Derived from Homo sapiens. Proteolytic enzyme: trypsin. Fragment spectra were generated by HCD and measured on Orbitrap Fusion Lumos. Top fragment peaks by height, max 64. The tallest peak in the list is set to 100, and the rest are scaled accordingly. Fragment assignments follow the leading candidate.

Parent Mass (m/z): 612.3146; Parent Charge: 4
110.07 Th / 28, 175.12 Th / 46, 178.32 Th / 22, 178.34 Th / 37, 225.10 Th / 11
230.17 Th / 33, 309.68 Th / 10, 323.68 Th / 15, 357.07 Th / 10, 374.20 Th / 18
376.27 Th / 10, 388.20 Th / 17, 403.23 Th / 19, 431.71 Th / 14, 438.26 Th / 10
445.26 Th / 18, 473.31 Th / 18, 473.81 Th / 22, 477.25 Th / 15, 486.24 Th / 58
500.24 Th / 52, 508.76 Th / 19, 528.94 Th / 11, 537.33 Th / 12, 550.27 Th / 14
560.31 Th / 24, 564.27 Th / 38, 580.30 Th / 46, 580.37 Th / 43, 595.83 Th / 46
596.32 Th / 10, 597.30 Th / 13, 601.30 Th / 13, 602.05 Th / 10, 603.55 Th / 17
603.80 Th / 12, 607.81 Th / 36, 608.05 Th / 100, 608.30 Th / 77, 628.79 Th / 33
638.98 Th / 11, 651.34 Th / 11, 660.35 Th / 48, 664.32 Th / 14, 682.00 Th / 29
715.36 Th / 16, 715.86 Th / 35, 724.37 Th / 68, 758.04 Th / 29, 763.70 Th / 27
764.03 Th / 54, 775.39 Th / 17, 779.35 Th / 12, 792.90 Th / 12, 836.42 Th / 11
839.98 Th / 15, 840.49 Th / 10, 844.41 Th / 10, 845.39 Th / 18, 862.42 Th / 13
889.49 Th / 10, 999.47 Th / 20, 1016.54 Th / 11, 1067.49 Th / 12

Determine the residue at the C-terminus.
Arginine (R).

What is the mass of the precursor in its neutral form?
(m/z − 1.00728) × 4 = 2445.229 Da.

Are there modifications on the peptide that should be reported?
Yes, this peptide carries a TMT 6/10/11-plex tag on the N-terminus and a TMT 6/10/11-plex tag on K12.

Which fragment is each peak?
175.12 y1
403.23 y3
445.26 y5^2
560.31 y7^2
595.83 y8^2
660.35 y9^2
724.37 y10^2
792.90 y11^2
528.94 y11^3
836.42 y12^2
323.68 b3^2
775.39 b4
388.20 b4^2
862.42 b5
431.71 b5^2
999.47 b6
500.24 b6^2
564.27 b7^2
628.79 b8^2
664.32 b9^2
779.35 b11^2
638.98 b12^3
682.00 b13^3
758.04 b15^3
651.34 y9-H2O^2
715.36 y10-H2O^2
715.86 y10-NH3^2
844.41 b5-H2O
845.39 b5-NH3
607.81 p-H2O^4
608.05 p-NH3^4
225.10 SH internal
110.07 Imm-H
230.17 intact tag
608.30 p-NH3^4 iso1

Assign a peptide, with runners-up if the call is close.
(tmt)-RMEESHQEATEK(tmt)EVER 99%

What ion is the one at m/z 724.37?
The identity of the m/z 724.37 peak is y10^2: the last 10 residues (QEATEKEVER), charge 2+.

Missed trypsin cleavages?
Yes: after R1 and K12 (2 in all).

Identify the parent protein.
Non-structural maintenance of chromosomes element 4 homolog A (NSMCE4A, Q9NXX6), residues 254 to 269.

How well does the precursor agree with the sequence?
That is an error of -1.3 ppm, since the calculated m/z is 612.3154.